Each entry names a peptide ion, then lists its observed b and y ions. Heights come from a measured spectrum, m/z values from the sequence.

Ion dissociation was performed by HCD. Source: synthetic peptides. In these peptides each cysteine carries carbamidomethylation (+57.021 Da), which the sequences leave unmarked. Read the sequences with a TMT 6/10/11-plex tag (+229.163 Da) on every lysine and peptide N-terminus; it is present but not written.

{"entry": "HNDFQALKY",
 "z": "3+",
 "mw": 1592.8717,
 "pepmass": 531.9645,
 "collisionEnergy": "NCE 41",
 "peakList": [[182.081,30,"y_1"],[184.118,50,"b_1++"],[241.140,200,"b_2++"],[298.653,1000,"b_3++"],[367.229,320,"b_1"],[372.187,90,"b_4++"],[436.217,70,"b_5++"],[471.735,10,"b_6++"],[481.272,130,"b_2"],[539.339,430,"y_2"],[596.299,820,"b_3"],[652.423,220,"y_3"],[723.460,210,"y_4"],[743.367,210,"b_4"],[851.519,30,"y_5"],[871.426,50,"b_5"],[942.463,10,"b_6"]]}

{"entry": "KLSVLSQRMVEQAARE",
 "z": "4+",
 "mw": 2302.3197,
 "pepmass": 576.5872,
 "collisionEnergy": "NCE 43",
 "peakList": [[148.060,230,"y_1"],[294.218,370,"b_1++"],[350.760,270,"b_2++"],[375.199,90,"y_3"],[394.276,620,"b_3++"],[443.810,690,"b_4++"],[446.236,220,"y_4"],[457.634,240,"b_8+++"],[500.352,720,"b_5++"],[501.314,70,"b_9+++"],[534.337,200,"b_10+++"],[543.868,510,"b_6++"],[574.294,670,"y_5"],[577.352,1000,"b_11+++"],[587.428,100,"b_1"],[607.897,240,"b_7++"],[620.038,450,"b_12+++"],[643.717,110,"b_13+++"],[652.822,90,"y_11++"],[667.396,200,"b_14+++"],[703.337,500,"y_6"],[709.364,90,"y_12++"],[758.899,70,"y_13++"],[802.405,500,"y_7"],[858.957,220,"y_15++"],[865.524,210,"b_11++"],[933.446,370,"y_8"]]}

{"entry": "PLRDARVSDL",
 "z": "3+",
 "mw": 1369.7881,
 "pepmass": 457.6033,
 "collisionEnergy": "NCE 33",
 "peakList": [[132.102,727,"y_1"],[247.129,273,"y_2"],[298.708,455,"b_3++"],[356.221,1000,"b_4++"],[391.740,182,"b_5++"],[440.307,364,"b_2"],[469.790,182,"b_6++"],[620.354,91,"b_9++"],[660.367,637,"y_6"],[775.394,364,"y_7"]]}

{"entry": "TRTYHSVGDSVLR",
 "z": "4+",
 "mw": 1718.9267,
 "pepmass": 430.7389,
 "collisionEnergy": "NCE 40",
 "peakList": [[175.119,988,"y_1"],[244.163,94,"b_2++"],[288.203,588,"y_2"],[294.687,153,"b_3++"],[296.835,141,"b_5+++"],[325.845,118,"b_6+++"],[331.218,94,"b_1"],[376.219,376,"b_4++"],[387.271,294,"y_3"],[444.748,1000,"b_5++"],[474.303,600,"y_4"],[488.264,329,"b_6++"],[537.798,59,"b_7++"],[566.309,71,"b_8++"],[588.367,35,"b_3"],[589.330,165,"y_5"],[623.823,200,"b_9++"],[646.352,624,"y_6"],[745.420,47,"y_7"],[751.430,153,"b_4"]]}

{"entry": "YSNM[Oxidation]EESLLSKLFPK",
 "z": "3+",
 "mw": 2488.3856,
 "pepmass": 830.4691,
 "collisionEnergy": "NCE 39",
 "peakList": [[376.276,280,"y_1"],[393.234,200,"b_1"],[473.328,1000,"y_2"],[480.266,90,"b_2"],[545.873,80,"y_5++"],[589.389,150,"y_6++"],[594.308,90,"b_3"],[620.397,290,"y_3"],[645.931,100,"y_7++"],[702.473,70,"y_8++"],[733.481,120,"y_4"],[741.344,30,"b_4"],[745.989,90,"y_9++"],[810.510,30,"y_10++"],[875.032,50,"y_11++"],[878.963,60,"b_11++"],[999.429,20,"b_6"],[1009.039,40,"b_13++"],[1049.087,20,"y_14++"],[1086.461,20,"b_7"],[1090.739,20,"y_5"],[1177.771,60,"y_6"]]}

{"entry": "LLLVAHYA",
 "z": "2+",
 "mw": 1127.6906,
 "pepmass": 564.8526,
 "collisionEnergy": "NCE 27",
 "peakList": [[253.118,110,"y_2"],[343.254,40,"b_1"],[390.177,140,"y_3"],[438.797,1000,"b_6++"],[456.338,40,"b_2"],[461.214,50,"y_4"],[520.329,440,"b_7++"],[560.283,10,"y_5"],[569.422,90,"b_3"],[668.491,170,"b_4"],[739.528,640,"b_5"],[876.587,80,"b_6"]]}